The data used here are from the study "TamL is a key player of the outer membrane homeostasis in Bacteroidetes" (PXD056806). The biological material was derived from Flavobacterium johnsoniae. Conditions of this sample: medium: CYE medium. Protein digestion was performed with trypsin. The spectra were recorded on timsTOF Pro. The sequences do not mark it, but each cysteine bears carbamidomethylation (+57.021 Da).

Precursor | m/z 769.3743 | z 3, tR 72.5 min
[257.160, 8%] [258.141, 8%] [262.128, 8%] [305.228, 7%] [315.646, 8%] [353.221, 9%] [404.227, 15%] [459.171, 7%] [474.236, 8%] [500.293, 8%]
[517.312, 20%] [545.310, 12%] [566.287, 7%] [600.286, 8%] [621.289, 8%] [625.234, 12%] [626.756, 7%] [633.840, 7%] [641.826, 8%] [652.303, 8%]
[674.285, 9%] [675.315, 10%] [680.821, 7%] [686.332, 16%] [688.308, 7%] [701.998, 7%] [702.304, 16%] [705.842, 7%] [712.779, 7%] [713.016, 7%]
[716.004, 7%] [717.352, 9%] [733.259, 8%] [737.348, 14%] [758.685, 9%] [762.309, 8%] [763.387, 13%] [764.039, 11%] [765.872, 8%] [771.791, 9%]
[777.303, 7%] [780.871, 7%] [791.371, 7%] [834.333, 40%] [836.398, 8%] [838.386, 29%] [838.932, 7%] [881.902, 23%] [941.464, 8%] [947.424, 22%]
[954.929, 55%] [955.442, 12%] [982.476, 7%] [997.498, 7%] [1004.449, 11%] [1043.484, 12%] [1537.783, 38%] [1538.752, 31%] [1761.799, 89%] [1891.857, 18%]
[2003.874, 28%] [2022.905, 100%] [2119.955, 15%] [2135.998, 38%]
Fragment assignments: 315.646 -> y5 2+, 777.303 -> y6 +M[Oxidation], 834.333 -> y7 +G, 947.424 -> y8 +I, 680.821 -> y12 2+, 737.348 -> y13 2+ +I, 780.871 -> y14 2+ +S, 1761.799 -> y16 +SN, 954.929 -> y17 2+ +F, 2022.905 -> y18 +N, 2135.998 -> y19 +I, 545.310 -> b5, 1043.484 -> y9-NH3, 1891.857 -> y17-NH3, 517.312 -> a5
Rank 1: GIINFSNSINADIIGM[Oxidation]CTHGR
Reliability: firm, 99%
Elemental formula: C96H156N30O32S2; Theoretical neutral mass: 2305.0943 Da; Precursor mass error: +2.9 ppm; Matched intensity: 45%; Neutral mass: 2305.101 Da; Residues whose order the peaks leave open: G1-I2, S6-N7, N10-I13, C17-R21